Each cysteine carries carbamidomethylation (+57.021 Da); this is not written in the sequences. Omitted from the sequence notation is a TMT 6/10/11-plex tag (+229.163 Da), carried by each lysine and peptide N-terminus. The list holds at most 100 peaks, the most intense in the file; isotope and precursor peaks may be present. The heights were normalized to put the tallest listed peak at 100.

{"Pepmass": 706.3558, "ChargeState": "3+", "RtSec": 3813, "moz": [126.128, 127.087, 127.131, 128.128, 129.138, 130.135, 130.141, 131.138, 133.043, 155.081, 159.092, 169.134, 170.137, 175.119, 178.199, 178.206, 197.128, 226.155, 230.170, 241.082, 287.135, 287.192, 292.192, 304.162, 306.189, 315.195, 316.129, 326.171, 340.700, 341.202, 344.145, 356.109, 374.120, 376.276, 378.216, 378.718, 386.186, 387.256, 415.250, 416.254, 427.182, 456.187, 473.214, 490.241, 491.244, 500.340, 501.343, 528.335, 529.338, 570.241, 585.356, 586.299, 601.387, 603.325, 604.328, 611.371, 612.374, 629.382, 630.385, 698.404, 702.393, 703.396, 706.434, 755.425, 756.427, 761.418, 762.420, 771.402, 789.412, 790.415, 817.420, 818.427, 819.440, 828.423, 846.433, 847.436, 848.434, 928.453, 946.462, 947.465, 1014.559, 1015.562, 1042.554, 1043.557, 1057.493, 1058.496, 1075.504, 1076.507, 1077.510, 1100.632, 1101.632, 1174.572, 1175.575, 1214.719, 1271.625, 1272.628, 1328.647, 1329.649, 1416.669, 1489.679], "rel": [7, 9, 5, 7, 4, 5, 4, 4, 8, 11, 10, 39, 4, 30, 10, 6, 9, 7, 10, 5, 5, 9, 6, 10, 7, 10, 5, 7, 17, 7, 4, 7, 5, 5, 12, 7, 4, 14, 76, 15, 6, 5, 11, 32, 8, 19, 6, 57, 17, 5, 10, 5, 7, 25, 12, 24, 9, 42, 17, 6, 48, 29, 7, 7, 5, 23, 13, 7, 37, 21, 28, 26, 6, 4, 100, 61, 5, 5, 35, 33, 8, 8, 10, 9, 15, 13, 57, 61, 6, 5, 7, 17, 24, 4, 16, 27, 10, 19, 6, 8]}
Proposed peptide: GQLTCGPVEEDVLWER 0.99
Formula: C89[13C]4H146N23[15N]O30S
Monoisotopic mass: 2116.0462 Da
Precursor error: -0.3 ppm
Cleavages seen: 15 of 15
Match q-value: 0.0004
From protein: Probable cysteine--tRNA ligase, mitochondrial (Cars2, Q8BYM8)
Protein positions: 368-383
Taxon: Mus musculus
Observed mass: 2116.046 Da
Stretches of unproven order: none
Fragment matches: {"126.128": "reporter", "127.087": "GP-CO internal", "127.131": "reporter", "128.128": "reporter", "129.138": "reporter", "130.135": "reporter", "130.141": "reporter", "131.138": "reporter", "133.043": "imm. C(cam)", "155.081": "GP internal", "159.092": "imm. W", "169.134": "PV-CO internal", "170.137": "PV-CO internal iso1", "175.119": "y1", "197.128": "PV internal", "230.170": "tag ion", "287.135": "y2-NH3", "287.192": "b1", "304.162": "y2", "316.129": "WE internal", "326.171": "PVE internal", "344.145": "EDV internal", "356.109": "EED-H2O internal", "374.120": "EED internal", "387.256": "a2", "415.250": "b2", "416.254": "b2 iso1", "473.214": "y3-NH3", "490.241": "y3", "491.244": "y3 iso1", "500.340": "a3", "501.343": "a3 iso1", "528.335": "b3", "529.338": "b3 iso1", "570.241": "PVEED internal", "586.299": "y4-NH3", "601.387": "a4", "603.325": "y4", "604.328": "y4 iso1", "611.371": "b4-H2O", "612.374": "b4-H2O iso1", "629.382": "b4", "630.385": "b4 iso1", "702.393": "y5", "703.396": "y5 iso1", "761.418": "a5", "762.420": "a5 iso1", "771.402": "b5-H2O", "789.412": "b5", "790.415": "b5 iso1", "817.420": "y6", "818.427": "y6 iso1", "828.423": "b6-H2O", "846.433": "b6", "847.436": "b6 iso1", "848.434": "b6 iso2", "928.453": "y7-H2O", "946.462": "y7", "947.465": "y7 iso1", "1014.559": "a8", "1015.562": "a8 iso1", "1042.554": "b8", "1043.557": "b8 iso1", "1057.493": "y8-H2O", "1058.496": "y8-H2O iso1", "1075.504": "y8", "1076.507": "y8 iso1", "1077.510": "y8 iso2", "1174.572": "y9", "1175.575": "y9 iso1", "1271.625": "y10", "1328.647": "y11"}

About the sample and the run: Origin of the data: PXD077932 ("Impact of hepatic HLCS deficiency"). The biological material was derived from Mus musculus. The sample: run type: fraction series; material: liver; genotype: Hlcs floxed; time: 24 h fasted; tmt mix: eGFP-injected control and iCre-injected Hlcs liver knockout; fraction: 21. The peptides result from digestion with trypsin. Acquisition: HCD on Orbitrap Fusion Lumos.